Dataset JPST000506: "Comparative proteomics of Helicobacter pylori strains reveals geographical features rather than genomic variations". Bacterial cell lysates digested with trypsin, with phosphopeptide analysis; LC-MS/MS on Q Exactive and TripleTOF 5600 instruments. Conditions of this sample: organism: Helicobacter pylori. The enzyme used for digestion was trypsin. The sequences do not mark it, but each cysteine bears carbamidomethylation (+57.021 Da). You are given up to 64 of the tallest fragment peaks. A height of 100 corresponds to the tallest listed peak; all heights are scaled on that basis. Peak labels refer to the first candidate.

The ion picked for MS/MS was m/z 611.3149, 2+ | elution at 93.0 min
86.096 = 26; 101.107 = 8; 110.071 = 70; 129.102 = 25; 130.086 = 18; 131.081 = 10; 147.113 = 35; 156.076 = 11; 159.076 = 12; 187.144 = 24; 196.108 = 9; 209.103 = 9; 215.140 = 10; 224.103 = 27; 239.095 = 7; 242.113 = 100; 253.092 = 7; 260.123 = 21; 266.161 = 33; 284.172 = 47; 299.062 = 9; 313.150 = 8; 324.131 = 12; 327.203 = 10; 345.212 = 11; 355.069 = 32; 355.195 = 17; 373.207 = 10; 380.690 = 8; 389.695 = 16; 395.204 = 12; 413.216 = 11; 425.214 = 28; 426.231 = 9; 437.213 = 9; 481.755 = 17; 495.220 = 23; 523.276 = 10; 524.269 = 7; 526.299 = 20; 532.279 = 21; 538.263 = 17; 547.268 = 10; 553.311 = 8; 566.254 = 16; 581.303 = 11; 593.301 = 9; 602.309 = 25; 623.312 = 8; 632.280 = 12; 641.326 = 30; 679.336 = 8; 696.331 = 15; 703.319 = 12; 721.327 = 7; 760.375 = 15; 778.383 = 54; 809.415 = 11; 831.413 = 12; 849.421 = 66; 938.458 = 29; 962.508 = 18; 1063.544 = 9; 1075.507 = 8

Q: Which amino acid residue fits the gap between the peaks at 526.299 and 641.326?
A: For a gap of 115.027, the match is aspartate (D), with residue mass 115.027.

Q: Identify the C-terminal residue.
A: Lysine [K].

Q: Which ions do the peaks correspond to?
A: 147.113 -> y1, 284.172 -> y2, 413.216 -> y3, 526.299 -> y4, 641.326 -> y5, 778.383 -> y6, 389.695 -> y6(2+), 849.421 -> y7, 425.214 -> y7(2+), 962.508 -> y8, 481.755 -> y8(2+), 1063.544 -> y9, 532.279 -> y9(2+), 159.076 -> b2, 260.123 -> b3, 373.207 -> b4, 581.303 -> b6, 696.331 -> b7, 809.415 -> b8, 938.458 -> b9, 1075.507 -> b10, 538.263 -> b10(2+), 129.102 -> y1-H2O, 130.086 -> y1-NH3, 266.161 -> y2-H2O, 395.204 -> y3-H2O, 623.312 -> y5-H2O, 760.375 -> y6-H2O, 380.690 -> y6-H2O(2+), 831.413 -> y7-H2O, 523.276 -> y9-H2O(2+), 242.113 -> b3-H2O, 355.195 -> b4-H2O, 426.231 -> b5-H2O, 131.081 -> a2, 345.212 -> a4, 553.311 -> a6, 602.309 -> prec-H2O(2+), 187.144 -> internal TI-CO, 209.103 -> internal AH, 215.140 -> internal TI, 253.092 -> internal HD, 324.131 -> internal AHD, 437.213 -> internal IAHD, 495.220 -> internal HDIE, 86.096 -> imm L/I, 101.107 -> imm K, 110.071 -> imm H

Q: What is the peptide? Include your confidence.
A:
* GTTIAHDIEHK | 0.99